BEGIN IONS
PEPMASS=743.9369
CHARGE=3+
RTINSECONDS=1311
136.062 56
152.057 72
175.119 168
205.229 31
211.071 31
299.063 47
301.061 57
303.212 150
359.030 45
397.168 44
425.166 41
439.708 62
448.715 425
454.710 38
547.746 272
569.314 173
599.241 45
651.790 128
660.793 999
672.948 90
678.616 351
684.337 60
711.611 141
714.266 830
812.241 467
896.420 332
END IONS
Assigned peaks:
660.793 y11-H3PO4^2
714.266 b6-H3PO4
812.241 b6
448.715 y7^2
896.420 y7
547.746 y9-H3PO4^2
569.314 y4
175.119 y1
303.212 y2
439.708 y7-H2O^2
684.337 y5
599.241 b5-H3PO4
Ranked matches:
#1 RES(ph)EDDPES(ph)EPDDHEKR [0.99]
PTMs: phosphorylation on S3 and phosphorylation on S9; Molecular formula: C81H126N26O44P2; Monoisotopic mass: 2228.7896 Da; Error: -0.3 ppm; Share of listed intensity explained: 77%; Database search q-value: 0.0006; Protein match: Intron Large complex component GCFC2 (GCFC2, P16383)

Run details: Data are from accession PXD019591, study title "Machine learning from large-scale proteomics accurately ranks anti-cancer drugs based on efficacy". The specimen is from Homo sapiens. Sample conditions: material: cancer cell line. Digest: trypsin. Acquired on Q Exactive Plus.